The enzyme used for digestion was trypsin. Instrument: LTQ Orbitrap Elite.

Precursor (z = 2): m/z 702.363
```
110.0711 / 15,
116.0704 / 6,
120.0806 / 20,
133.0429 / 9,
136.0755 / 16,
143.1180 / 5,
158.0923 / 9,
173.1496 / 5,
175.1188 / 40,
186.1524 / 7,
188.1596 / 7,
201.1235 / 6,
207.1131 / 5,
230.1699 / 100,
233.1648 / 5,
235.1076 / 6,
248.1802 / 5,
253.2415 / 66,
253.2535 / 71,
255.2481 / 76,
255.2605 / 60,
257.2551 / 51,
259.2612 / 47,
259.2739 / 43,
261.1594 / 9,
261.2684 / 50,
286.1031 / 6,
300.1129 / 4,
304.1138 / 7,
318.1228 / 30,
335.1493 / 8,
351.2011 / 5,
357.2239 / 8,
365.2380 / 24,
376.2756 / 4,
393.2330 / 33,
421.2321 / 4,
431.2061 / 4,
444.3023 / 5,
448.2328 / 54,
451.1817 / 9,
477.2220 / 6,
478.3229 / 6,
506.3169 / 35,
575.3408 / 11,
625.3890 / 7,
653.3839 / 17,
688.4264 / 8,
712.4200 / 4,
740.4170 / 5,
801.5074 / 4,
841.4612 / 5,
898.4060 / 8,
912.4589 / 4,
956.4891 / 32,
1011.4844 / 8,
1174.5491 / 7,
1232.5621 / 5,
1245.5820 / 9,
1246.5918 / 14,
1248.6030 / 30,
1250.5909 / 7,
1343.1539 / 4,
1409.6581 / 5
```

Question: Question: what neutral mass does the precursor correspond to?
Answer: Evaluating 2 × (m/z − 1.00728) gives 1402.711 Da.

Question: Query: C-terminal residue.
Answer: R (arginine).

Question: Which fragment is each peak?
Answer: 175.1188 is y1 +R; 335.1493 is y2 +C[+57.0215]; 448.2328 is y3 +I; 898.4060 is y7; 1011.4844 is y8 +L; 393.2330 is b1 +[+229.1629]-Y; 506.3169 is b2 +L; 653.3839 is b3 +F; 740.4170 is b4 +S; 841.4612 is b5 +T; 956.4891 is b6 +D; 158.0923 is y1-NH3; 318.1228 is y2-NH3; 431.2061 is y3-NH3; 365.2380 is a1; 478.3229 is a2; 625.3890 is a3; 712.4200 is a4; 286.1031 is int(STD-H2O); 304.1138 is int(STD); 451.1817 is int(FSTD); 120.0806 is immonium F; 133.0429 is immonium C(cam); 136.0755 is immonium Y; 230.1699 is whole tag

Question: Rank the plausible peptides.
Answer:
1) [+229.1629]-YLFSTDIC[+57.0215]R (confidence 99%)